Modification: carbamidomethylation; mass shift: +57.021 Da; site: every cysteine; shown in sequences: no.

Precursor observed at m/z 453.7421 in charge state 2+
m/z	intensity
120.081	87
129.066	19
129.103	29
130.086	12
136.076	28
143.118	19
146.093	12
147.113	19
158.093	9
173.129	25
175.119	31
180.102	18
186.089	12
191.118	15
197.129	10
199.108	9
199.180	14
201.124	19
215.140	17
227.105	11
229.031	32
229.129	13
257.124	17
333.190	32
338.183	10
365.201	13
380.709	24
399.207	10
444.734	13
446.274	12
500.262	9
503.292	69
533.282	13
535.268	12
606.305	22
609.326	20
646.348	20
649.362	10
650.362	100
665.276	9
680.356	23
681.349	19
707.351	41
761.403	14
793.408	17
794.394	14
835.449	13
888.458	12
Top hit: AGQFGISAR
Estimated probability: 99%
Not ruled out: n/a
Chemical formula: C39H63N13O12; Calculated mass: 905.4719 Da; Precursor error: -2.5 ppm; Intensity explained: 49%; Protein match: Zinc finger FYVE domain-containing protein 9 (ZFYVE9, O95405); Protein positions: 675-683; Order not shown by the fragments: S7-A8
Assigned peaks:
* 175.12 = y1
* 333.19 = y3
* 446.27 = y4
* 503.29 = y5
* 650.36 = y6
* 835.45 = y8
* 129.07 = b2
* 257.12 = b3
* 158.09 = y1-NH3
* 761.40 = y7-NH3
* 380.71 = y7-H2O^2
* 229.13 = a3
* 444.73 = parent-H2O^2
* 173.13 = internal-IS-CO
* 186.09 = internal-GQ
* 201.12 = internal-IS
* 120.08 = immonium F

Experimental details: Organism: Homo sapiens. Sample details: material: frontal cortex; clinical group: Alzheimer's disease. Digestion enzyme: trypsin. The spectra come from Orbitrap Eclipse, and fragmentation was by HCD.